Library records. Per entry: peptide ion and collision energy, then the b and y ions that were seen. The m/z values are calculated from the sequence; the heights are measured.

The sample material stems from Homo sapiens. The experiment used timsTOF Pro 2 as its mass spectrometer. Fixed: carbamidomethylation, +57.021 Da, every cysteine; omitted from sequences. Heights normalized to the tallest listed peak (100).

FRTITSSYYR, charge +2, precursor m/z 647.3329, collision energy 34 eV
```text
518.309 / 64.4% (b4)
588.278 / 74.6% (y4)
675.310 / 88.1% (y5)
776.357 / 100.0% (y6)
793.420 / 67.8% (b7)
889.441 / 84.8% (y7)
956.484 / 88.1% (b8)
990.489 / 42.4% (y8)
1119.547 / 25.4% (b9)
```

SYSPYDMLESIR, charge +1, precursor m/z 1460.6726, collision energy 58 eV
```text
375.235 / 83.0% (y3)
504.278 / 100.0% (y4)
617.362 / 45.3% (y5)
748.402 / 96.2% (y6)
844.318 / 58.5% (b7)
1086.445 / 22.6% (b9)
1286.561 / 88.7% (b11)
```

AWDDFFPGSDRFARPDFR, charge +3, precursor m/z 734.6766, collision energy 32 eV
```text
258.124 / 74.1% (b2)
322.187 / 100.0% (y2)
373.151 / 34.1% (b3)
454.741 / 51.1% (y7(2+))
488.178 / 17.0% (b4)
532.791 / 31.1% (y8(2+))
534.267 / 18.5% (y4)
635.246 / 7.4% (b5)
710.858 / 25.2% (y12(2+))
782.314 / 18.5% (b6)
784.392 / 24.4% (y13(2+))
834.881 / 8.1% (b14(2+))
857.926 / 28.9% (y14(2+))
879.367 / 8.1% (b7)
915.440 / 32.6% (y15(2+))
940.921 / 74.1% (b16(2+))
972.953 / 32.6% (y16(2+))
1023.421 / 17.0% (b9)
1512.654 / 7.4% (b13)
```

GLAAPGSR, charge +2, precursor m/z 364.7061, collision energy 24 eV
```text
262.151 / 14.3% (y2)
319.172 / 100.0% (y3)
410.240 / 29.2% (b5)
467.261 / 6.5% (b6)
487.262 / 62.4% (y5)
554.293 / 24.7% (b7)
```

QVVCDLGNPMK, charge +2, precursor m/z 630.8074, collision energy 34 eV
```text
147.113 / 62.4% (y1)
278.153 / 18.4% (y2)
327.203 / 41.1% (b3)
375.206 / 50.3% (y3)
487.233 / 9.2% (b4)
489.249 / 33.3% (y4)
546.270 / 52.5% (y5)
659.354 / 73.8% (y6)
774.381 / 36.2% (y7)
886.409 / 36.9% (b8)
934.412 / 8.5% (y8)
1033.480 / 100.0% (y9)
1132.549 / 37.6% (y10)
```